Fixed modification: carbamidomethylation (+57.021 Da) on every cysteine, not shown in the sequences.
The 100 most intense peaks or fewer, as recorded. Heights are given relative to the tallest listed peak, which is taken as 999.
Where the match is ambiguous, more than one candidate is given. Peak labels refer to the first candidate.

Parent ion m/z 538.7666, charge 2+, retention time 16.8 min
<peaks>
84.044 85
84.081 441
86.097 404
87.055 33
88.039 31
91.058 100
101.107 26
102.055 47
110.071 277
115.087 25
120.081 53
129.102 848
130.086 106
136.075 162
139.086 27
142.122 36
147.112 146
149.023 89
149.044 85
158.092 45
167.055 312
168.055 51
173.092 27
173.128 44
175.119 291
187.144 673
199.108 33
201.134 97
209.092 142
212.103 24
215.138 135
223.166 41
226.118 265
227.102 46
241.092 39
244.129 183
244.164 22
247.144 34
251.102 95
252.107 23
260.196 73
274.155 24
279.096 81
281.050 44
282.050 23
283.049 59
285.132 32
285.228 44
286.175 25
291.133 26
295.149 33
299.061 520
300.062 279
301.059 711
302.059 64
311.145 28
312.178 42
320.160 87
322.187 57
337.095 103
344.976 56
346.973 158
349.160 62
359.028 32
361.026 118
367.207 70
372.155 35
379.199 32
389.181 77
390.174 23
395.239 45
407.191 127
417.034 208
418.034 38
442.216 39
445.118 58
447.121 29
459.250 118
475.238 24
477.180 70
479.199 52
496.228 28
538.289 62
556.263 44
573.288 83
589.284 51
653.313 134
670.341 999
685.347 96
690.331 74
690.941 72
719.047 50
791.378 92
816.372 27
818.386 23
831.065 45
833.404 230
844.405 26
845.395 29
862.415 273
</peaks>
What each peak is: imm. K-NH3 at 84.081 | imm. N at 87.055 | a1 at 88.039 | imm. K at 101.107 | imm. H at 110.071 | imm. F at 120.081 | imm. Y at 136.075 | y1-NH3 at 158.092 | y1 at 175.119 | b2-H2O at 226.118 | b2-NH3 at 227.102 | b2 at 244.129 | y2 at 322.187 | int PNH at 349.160 | a3 at 379.199 | b3-H2O at 389.181 | b3 at 407.191 | y3-NH3 at 442.216 | y3 at 459.250 | int PNHF at 496.228 | y4-NH3 at 556.263 | y4 at 573.288 | y5-NH3 at 653.313 | y5 at 670.341 | y6-NH3 at 816.372 | y6 at 833.404
Proposed peptide: DKYPNHFR
Confidence: 99%
Chemical formula: C49H69N15O13; Theoretical neutral mass: 1075.5199 Da; Error: -1.2 ppm; Share of listed intensity explained: 33%; Bonds covered: 6 of 7; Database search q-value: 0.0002; Protein: NADH-cytochrome b5 reductase (G4LXR9); Position in protein: 230-237; Protein's organism: Schistosoma mansoni; Order not fixed by the main ion series: D1-K2

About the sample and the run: Taxonomy: Schistosoma mansoni. Recorded for this sample: material: male head; time: adult, 45 days after mouse infection; sex: male. The protease used was trypsin.